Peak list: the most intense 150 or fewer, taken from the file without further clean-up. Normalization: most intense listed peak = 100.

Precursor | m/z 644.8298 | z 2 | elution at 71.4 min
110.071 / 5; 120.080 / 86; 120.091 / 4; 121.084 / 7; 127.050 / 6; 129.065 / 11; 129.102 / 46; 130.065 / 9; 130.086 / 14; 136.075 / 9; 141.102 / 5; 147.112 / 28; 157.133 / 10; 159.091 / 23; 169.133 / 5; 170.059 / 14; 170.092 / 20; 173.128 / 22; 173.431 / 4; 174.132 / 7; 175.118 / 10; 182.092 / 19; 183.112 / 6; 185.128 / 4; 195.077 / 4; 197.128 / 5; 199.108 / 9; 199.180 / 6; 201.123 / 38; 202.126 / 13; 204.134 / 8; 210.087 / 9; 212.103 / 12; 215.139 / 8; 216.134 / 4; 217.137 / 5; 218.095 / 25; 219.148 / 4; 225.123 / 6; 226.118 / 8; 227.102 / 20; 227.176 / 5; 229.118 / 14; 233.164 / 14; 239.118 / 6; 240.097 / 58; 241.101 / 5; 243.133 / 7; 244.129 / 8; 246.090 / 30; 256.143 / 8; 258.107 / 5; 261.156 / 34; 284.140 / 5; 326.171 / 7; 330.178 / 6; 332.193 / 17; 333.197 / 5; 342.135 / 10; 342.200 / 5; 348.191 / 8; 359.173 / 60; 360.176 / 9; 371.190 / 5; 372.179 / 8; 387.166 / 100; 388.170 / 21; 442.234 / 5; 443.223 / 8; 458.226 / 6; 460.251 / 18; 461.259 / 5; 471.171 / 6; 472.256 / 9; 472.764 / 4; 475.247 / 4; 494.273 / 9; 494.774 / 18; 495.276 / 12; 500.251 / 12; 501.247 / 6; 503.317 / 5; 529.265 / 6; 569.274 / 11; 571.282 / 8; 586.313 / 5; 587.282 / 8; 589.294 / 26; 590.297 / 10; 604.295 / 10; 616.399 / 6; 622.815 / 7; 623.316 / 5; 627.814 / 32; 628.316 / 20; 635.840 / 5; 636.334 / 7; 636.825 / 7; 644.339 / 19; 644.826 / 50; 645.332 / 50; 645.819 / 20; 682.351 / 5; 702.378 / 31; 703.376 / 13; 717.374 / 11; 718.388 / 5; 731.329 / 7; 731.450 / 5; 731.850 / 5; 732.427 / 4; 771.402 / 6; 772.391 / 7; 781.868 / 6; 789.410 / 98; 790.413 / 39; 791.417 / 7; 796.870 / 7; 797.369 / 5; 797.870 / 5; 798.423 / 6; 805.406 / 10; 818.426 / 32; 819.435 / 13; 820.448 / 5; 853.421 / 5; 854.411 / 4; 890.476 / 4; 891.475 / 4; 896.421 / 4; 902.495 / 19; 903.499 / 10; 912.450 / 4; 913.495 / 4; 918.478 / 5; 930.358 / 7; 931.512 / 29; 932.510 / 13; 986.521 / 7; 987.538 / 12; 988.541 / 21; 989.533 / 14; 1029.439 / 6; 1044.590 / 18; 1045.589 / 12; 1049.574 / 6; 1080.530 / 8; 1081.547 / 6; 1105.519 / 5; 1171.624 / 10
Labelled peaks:
- 387.166: b3
- 789.410: y7
- 120.080: F immonium
- 359.173: a3
- 240.097: b2
- 645.332: precursor^2+ iso1
- 644.826: precursor^2+
- 129.102: y1-H2O
- 790.413: y7 iso1
- 201.123: internal LS
- 261.156: y2
- 702.378: y6
- 147.112: y1
- 589.294: y5
- 173.128: internal LS-CO
- 388.170: b3 iso1
- 902.495: y8
- 460.251: y4
- 332.193: y3
- 130.086: y1-NH3
- 202.126: internal LS iso1
- 703.376: y6 iso1
- 212.103: a2
- 500.251: b4
- 569.274: b5-H2O
- 903.499: y8 iso1
- 590.297: y5 iso1
- 472.256: a4
- 360.176: a3 iso1
- 571.282: y5-H2O
- 443.223: y4-NH3
- 244.129: y2-NH3
- 587.282: b5
- 215.139: internal LE-CO
- 348.191: internal FLS
- 243.133: internal LE
- 772.391: y7-NH3
- 174.132: internal LS-CO iso1
- 791.417: y7 iso2
- 121.084: F immonium iso1
- 771.402: y7-H2O
- 458.226: internal SLEQ
- 225.123: internal LE-H2O
- 183.112: internal LS-H2O
- 682.351: b6-H2O
- 461.259: y4 iso1
- 241.101: b2 iso1
- 258.107: internal EQ
- 371.190: internal LEQ
- 333.197: y3 iso1
Plausible peptides:
- [Gln->pyro-Glu]-QQFLSLEQANK - 0.99
Modifications: cyclisation to pyroglutamate on the N-terminus | Precursor error: -0.7 ppm | Bond coverage: 9 of 10 | Taxon: Homo sapiens | Stretches of unproven order: Q1-Q2

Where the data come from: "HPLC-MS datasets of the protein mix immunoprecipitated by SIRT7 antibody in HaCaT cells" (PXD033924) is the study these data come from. The sample is from Homo sapiens. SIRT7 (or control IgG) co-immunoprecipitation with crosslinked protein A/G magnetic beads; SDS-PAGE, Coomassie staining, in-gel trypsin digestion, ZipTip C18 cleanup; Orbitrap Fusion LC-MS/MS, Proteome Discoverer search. The sample: strain: HaCaT; material: keratinocyte cell lysate; medium: DMEM with 10% fetal bovine serum. Digestion: trypsin. Instrument: Orbitrap Fusion, HCD.